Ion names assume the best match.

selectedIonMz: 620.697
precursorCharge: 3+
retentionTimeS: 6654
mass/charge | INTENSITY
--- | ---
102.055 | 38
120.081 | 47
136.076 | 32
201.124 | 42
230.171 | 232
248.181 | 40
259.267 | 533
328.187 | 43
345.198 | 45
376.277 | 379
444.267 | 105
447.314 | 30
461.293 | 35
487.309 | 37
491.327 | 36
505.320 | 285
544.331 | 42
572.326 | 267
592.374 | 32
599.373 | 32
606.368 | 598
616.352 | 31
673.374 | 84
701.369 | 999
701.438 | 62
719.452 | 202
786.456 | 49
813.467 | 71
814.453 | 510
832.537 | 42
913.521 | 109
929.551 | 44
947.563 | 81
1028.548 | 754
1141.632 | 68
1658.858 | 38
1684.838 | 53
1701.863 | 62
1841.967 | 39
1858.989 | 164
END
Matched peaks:
  102.055 immonium E
  230.171 tag ion
  328.187 internal LVD
  345.198 b1
  376.277 y1
  444.267 b2
  487.309 y2-H2O
  505.320 y2
  544.331 a3
  572.326 b3
  606.368 y3
  673.374 a4
  701.369 b4
  701.438 y4-H2O
  719.452 y4
  786.456 a5
  814.453 b5
  832.537 y5
  913.521 b6
  929.551 y6-H2O
  947.563 y6
  1028.548 b7
  1141.632 b8
Putative peptide: (tmt)-DVQELVDLLTEK(tmt)
How sure: 99%
Modifications: a TMT 6/10/11-plex tag on the N-terminus and a TMT 6/10/11-plex tag on K12
Bonds covered: 11 of 11
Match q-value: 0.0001
Protein: Manganese-binding lipoprotein MntA (mntA, O34385)
Stretches of unproven order: none

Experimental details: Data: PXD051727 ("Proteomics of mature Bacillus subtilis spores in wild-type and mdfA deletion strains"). Sample origin: Bacillus subtilis PY79. Conditions of this sample: strain: PY79; material: mature spores; extract: high pH reversed-phase peptide fraction; fraction: 4. Digestion enzyme: trypsin. Measurements were performed with Orbitrap Fusion as the instrument.